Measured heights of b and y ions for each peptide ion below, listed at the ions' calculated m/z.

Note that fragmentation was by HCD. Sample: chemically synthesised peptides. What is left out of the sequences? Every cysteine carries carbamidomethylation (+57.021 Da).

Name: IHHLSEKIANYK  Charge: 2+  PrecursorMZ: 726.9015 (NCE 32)
147.113|9.7% (y1)
251.150|100.0% (b2)
310.176|10.5% (y2)
388.209|37.9% (b3)
424.219|9.9% (y3)
495.256|14.5% (y4)
501.293|10.2% (b4)
601.830|62.5% (y10++)
608.340|8.2% (y5)
653.849|3.8% (b11++)
670.359|31.1% (y11++)
736.435|10.0% (y6)
845.463|3.6% (b7)
865.478|4.6% (y7)
952.510|38.2% (y8)
958.547|4.2% (b8)
1029.584|4.9% (b9)
1065.594|35.5% (y9)
1202.653|48.5% (y10)

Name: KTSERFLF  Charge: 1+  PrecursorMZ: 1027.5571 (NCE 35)
230.150|6.8% (b2)
279.170|5.4% (y2)
446.225|12.5% (b4)
582.340|84.9% (y4)
602.326|100.0% (b5)
711.382|13.0% (y5)
749.394|29.9% (b6)
798.414|20.1% (y6)
862.478|52.3% (b7)
899.462|12.9% (y7)

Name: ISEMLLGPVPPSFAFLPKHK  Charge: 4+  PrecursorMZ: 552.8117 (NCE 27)
147.113|2.3% (y1)
201.123|2.2% (b2)
255.163|0.5% (y4++)
284.172|3.7% (y2)
330.166|2.3% (b3)
423.577|13.7% (y11+++)
461.206|6.0% (b4)
488.950|3.2% (y13+++)
509.319|4.8% (y4)
574.291|10.8% (b5)
586.335|10.8% (y10++)
634.861|100.0% (y11++)
684.395|3.0% (y12++)
687.375|2.7% (b6)
732.922|3.7% (y13++)
744.396|10.6% (b7)
761.432|9.4% (y14++)
874.517|0.8% (y16++)
1171.662|2.2% (y10)
1268.715|2.2% (y11)

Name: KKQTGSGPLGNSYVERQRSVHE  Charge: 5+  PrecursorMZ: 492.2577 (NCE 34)
129.102|13.9% (b2++)
148.060|26.1% (y1)
243.655|0.7% (b4++)
257.197|2.4% (b2)
262.149|0.8% (b8+++)
272.166|1.5% (b5++)
285.119|10.4% (y2)
304.498|4.1% (y7+++)
315.682|2.3% (b6++)
344.193|9.7% (b7++)
380.535|1.3% (y9+++)
385.256|2.9% (b3)
392.719|8.4% (b8++)
434.890|1.6% (y10+++)
449.261|2.8% (b9++)
456.244|8.7% (y7++)
463.901|6.3% (y11+++)
471.220|1.4% (y4)
477.772|2.4% (b10++)
486.303|1.1% (b4)
501.915|10.5% (y12+++)
520.765|3.8% (y8++)
520.922|64.5% (y13+++)
534.793|2.3% (b11++)
543.325|3.9% (b5)
558.617|37.3% (y14+++)
570.299|17.3% (y9++)
578.309|4.4% (b12++)
590.968|36.3% (y15+++)
609.975|9.3% (y16+++)
610.987|0.9% (b17+++)
627.321|1.0% (y5)
630.357|3.8% (b6)
638.985|1.4% (y17+++)
651.831|18.4% (y10++)
687.378|13.6% (b7)
695.347|34.5% (y11++)
752.369|21.9% (y12++)
755.379|2.3% (y6)
773.897|1.9% (b15++)
780.879|100.0% (y13++)
837.421|35.8% (y14++)
885.948|2.3% (y15++)
914.458|0.9% (y16++)

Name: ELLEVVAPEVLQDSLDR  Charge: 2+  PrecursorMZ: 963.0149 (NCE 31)
175.119|17.0% (y1)
243.134|34.0% (b2)
356.218|21.4% (b3)
485.261|21.6% (b4)
490.262|13.0% (y4)
584.329|18.2% (b5)
683.397|11.3% (b6)
846.432|7.6% (y7)
945.500|12.6% (y8)
1074.543|6.6% (y9)
1171.595|100.0% (y10)
1242.632|72.5% (y11)
1341.701|49.8% (y12)
1440.769|14.5% (y13)
1569.812|8.8% (y14)

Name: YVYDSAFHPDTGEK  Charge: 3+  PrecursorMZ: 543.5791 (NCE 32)
147.113|15.4% (y1)
263.139|30.6% (b2)
276.155|1.3% (y2)
333.177|5.9% (y3)
392.185|9.0% (y7++)
434.225|38.4% (y4)
465.719|4.1% (y8++)
501.238|4.9% (y9++)
544.754|33.6% (y10++)
549.251|6.7% (y5)
602.267|25.7% (y11++)
646.304|100.0% (y6)
683.799|64.0% (y12++)
733.333|8.0% (y13++)
783.363|28.8% (y7)
930.432|20.3% (y8)
1001.469|7.4% (y9)
1088.501|12.9% (y10)
1203.528|11.0% (y11)

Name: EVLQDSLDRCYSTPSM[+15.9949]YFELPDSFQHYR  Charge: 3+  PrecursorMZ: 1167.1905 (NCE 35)
175.119|8.4% (y1)
229.118|16.6% (b2)
338.182|8.0% (y2)
342.202|1.8% (b3)
419.204|2.5% (y6++)
475.241|11.5% (y3)
525.244|13.8% (y8++)
581.786|3.7% (y9++)
585.288|3.6% (b5)
603.300|7.7% (y4)
750.368|3.5% (y5)
837.400|40.3% (y6)
952.427|8.0% (y7)
1049.480|100.0% (y8)
1056.532|2.4% (b9)
1162.564|20.1% (y9)
1216.563|2.7% (b10)
1291.607|20.8% (y10)
1379.626|8.3% (b11)
1438.675|14.8% (y11)
1466.658|6.8% (b12)
1567.706|15.3% (b13)
1601.738|7.4% (y12)

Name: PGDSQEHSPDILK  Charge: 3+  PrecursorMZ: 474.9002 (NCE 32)
147.113|62.6% (y1)
155.081|14.6% (b2)
187.144|2.9% (y3++)
260.197|21.2% (y2)
270.108|11.8% (b3)
293.184|2.7% (y5++)
357.140|2.9% (b4)
373.281|16.3% (y3)
376.154|27.5% (b7++)
405.229|9.9% (y7++)
419.670|16.0% (b8++)
485.199|5.3% (b5)
525.710|100.0% (b10++)
577.296|17.2% (y10++)
582.252|16.0% (b11++)
585.361|26.2% (y5)
614.242|10.3% (b6)
634.810|9.7% (y11++)
638.794|5.1% (b12++)
663.320|61.3% (y12++)
672.393|21.7% (y6)
751.301|5.1% (b7)
809.452|10.3% (y7)
838.333|5.5% (b8)
938.494|4.2% (y8)
1050.412|9.7% (b10)
1163.496|5.6% (b11)

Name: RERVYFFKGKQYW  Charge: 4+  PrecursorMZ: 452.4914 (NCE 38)
205.097|100.0% (y1)
221.630|37.4% (b3++)
271.164|14.3% (b4++)
286.151|12.7% (b2)
352.696|62.3% (b5++)
368.160|8.3% (y2)
376.210|1.1% (b8+++)
395.217|10.6% (b9+++)
405.219|1.4% (y6++)
426.230|73.7% (b6++)
437.916|39.1% (b10+++)
480.602|23.6% (b11+++)
499.764|49.0% (b7++)
534.956|12.0% (b12+++)
563.811|39.4% (b8++)
592.322|21.7% (b9++)
656.370|30.6% (b10++)
681.336|6.7% (y5)
704.384|5.3% (b5)
720.399|6.5% (b11++)
809.430|4.1% (y6)
851.452|5.7% (b6)
956.499|2.8% (y7)
998.521|6.0% (b7)
1183.637|1.3% (b9)

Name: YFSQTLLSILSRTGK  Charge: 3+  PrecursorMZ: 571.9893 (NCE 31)
147.113|20.7% (y1)
204.134|8.0% (y2)
305.182|5.4% (y3)
311.139|22.0% (b2)
387.745|5.8% (y7++)
487.803|6.9% (y9++)
548.315|13.5% (y5)
594.869|27.5% (y11++)
658.898|14.9% (y12++)
661.399|33.6% (y6)
702.414|100.0% (y13++)
774.483|14.0% (y7)
775.949|40.9% (y14++)
861.515|40.3% (y8)
974.599|19.2% (y9)

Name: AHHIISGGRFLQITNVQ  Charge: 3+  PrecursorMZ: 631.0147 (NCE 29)
147.076|100.0% (y1)
209.103|17.8% (b2)
246.145|12.8% (y2)
346.162|19.2% (b3)
459.246|9.2% (b4)
538.791|2.8% (b10++)
572.330|10.9% (b5)
595.333|6.6% (b11++)
659.362|42.5% (b6)
660.357|5.7% (y12++)
715.904|19.8% (b13++)
766.428|9.2% (b14++)
823.450|31.6% (b15++)
872.984|8.9% (b16++)

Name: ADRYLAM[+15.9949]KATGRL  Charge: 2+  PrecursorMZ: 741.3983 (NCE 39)
187.071|30.0% (b2)
288.203|8.9% (y2)
343.172|100.0% (b3)
345.224|34.4% (y3)
446.272|18.8% (y4)
506.236|13.3% (b4)
517.309|41.7% (y5)
619.320|22.3% (b5)
645.404|44.4% (y6)
648.366|22.5% (y11++)
675.851|15.2% (b12++)
690.357|38.6% (b6)
863.477|10.0% (y8)